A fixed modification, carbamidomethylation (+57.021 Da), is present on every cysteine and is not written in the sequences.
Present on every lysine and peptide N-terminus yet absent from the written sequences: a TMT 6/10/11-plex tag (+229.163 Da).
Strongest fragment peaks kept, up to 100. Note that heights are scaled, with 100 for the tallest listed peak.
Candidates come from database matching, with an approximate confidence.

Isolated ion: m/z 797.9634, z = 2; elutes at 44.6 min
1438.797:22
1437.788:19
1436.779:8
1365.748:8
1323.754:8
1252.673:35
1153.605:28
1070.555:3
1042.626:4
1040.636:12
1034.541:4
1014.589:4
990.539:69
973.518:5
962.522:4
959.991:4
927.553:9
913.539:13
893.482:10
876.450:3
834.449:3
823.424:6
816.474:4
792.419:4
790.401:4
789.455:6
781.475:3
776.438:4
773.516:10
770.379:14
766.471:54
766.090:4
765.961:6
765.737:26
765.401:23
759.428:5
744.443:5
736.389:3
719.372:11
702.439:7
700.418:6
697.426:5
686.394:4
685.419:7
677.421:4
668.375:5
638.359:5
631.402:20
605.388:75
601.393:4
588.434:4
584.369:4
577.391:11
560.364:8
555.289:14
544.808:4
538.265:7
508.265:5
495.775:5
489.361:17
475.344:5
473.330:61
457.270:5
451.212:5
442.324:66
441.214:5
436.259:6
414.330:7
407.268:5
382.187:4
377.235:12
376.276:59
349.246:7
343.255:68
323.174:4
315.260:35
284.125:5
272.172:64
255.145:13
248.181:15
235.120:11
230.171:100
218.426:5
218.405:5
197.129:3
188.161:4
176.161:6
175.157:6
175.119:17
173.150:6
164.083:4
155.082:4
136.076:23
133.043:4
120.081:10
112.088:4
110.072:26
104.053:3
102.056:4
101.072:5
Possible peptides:
#1 IVYPPQLPGEPR (confidence 0.99)
Modified residues: only the fixed ones
Chemical formula: C72[13C]4H120N17[15N]O19
Monoisotopic mass: 1593.9082 Da
Error: +2.6 ppm
Share of listed intensity explained: 53%
Bond coverage: 8 of 11
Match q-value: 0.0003
Protein match: Large ribosomal subunit protein uL22m (Mrpl22, P0C2C0)
Position in protein: 51-62
Protein's organism: Rattus norvegicus
Neutral mass: 1593.912 Da
Residues the ladder does not order: P5-Q6, P8-E10
Peak assignments:
101.072	immonium Q
102.056	immonium E
112.088	immonium R-NH3
136.076	immonium Y
155.082	internal PG
175.119	y1
230.171	cleaved tag
255.145	y2-NH3
272.172	y2
284.125	internal PGE
315.260	a1
323.174	internal PPQ
343.255	b1
414.330	a2
436.259	internal PPQL
441.214	y4-NH3
442.324	b2
495.775	y9^2+
538.265	y5-NH3
555.289	y5
577.391	a3
605.388	b3
668.375	y6
702.439	b4
781.475	b5-H2O
789.455	prec-NH3^2+
893.482	y8
927.553	b6
973.518	y9-NH3
990.539	y9
1040.636	b7
1153.605	y10
1252.673	y11
1323.754	b10

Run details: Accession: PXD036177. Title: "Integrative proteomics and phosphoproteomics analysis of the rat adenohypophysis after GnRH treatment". The sample derives from Rattus norvegicus. Protease for the digest: trypsin. Measured on Q Exactive HF (HCD).